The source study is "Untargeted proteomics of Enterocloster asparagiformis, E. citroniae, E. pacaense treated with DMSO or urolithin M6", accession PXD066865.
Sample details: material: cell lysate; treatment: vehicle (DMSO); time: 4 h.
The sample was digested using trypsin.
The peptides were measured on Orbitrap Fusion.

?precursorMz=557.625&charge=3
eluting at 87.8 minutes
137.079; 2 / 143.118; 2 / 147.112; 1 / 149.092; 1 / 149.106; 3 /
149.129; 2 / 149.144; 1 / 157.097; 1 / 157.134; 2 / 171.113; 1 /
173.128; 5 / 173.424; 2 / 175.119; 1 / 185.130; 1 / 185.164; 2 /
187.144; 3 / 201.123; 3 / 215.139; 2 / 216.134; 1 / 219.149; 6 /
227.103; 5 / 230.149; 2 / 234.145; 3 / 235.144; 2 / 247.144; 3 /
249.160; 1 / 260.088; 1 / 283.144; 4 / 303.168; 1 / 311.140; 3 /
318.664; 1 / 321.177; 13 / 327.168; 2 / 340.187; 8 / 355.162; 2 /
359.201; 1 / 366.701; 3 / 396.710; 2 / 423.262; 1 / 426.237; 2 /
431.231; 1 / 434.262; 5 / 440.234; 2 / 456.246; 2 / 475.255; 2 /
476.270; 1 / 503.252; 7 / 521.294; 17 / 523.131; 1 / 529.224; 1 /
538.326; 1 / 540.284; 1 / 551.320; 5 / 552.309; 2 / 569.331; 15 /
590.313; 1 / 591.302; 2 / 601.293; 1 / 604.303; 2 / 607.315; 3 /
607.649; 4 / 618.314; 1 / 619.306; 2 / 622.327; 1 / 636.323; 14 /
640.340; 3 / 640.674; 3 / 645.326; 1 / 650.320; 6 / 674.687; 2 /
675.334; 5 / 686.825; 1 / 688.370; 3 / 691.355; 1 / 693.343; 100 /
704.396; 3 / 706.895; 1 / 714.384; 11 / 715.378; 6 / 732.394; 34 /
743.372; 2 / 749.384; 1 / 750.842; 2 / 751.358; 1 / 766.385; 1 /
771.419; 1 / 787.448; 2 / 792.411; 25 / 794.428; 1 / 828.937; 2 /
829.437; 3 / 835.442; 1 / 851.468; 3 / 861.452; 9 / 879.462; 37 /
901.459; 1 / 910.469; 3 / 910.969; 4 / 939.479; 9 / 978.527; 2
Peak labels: y1 +K = 147.112 | y2 +S = 234.145 | y3 +S = 321.177 | y4 +I = 434.262 | y5 +S = 521.294 | y6 +N(+0.98) = 636.323 | y6++ = 318.664 | y7 +G = 693.343 | y8 +V = 792.411 | y8++ = 396.710 | y9 +F = 939.479 | b2 +KT = 230.149 | b4 +PE = 456.246 | b5 +I = 569.331 | b6 +Y = 732.394 | b6++ = 366.701 | b7 +F = 879.462 | b7++ = 440.234 | b8 +V = 978.527 | b11++ +GN(+0.98)S = 619.306 | y2-H2O = 216.134 | y3-H2O = 303.168 | y6-H2O = 618.314 | y7-H2O = 675.334 | b5-H2O = 551.320 | b5-NH3 = 552.309 | b6-H2O = 714.384 | b7-H2O = 861.452 | b7-H2O++ = 431.231 | a6 = 704.396 | a7 = 851.468 | internal VG = 157.097 | internal SI-CO = 173.128 | internal SI = 201.123 | internal FV-CO = 219.149 | internal PE = 227.103 | internal FV = 247.144 | internal GN(+0.98)S = 260.088 | internal YF-CO = 283.144 | internal YF = 311.140 | internal PEI = 340.187 | internal PEIY = 503.252 | internal PEIYF = 650.320 | internal PEIYFV = 749.384
Putative peptide: KTPEIYFVGN(+0.98)SISSK (confidence 99%)
Mods: deamidation on N10; Bond coverage: 12 of 14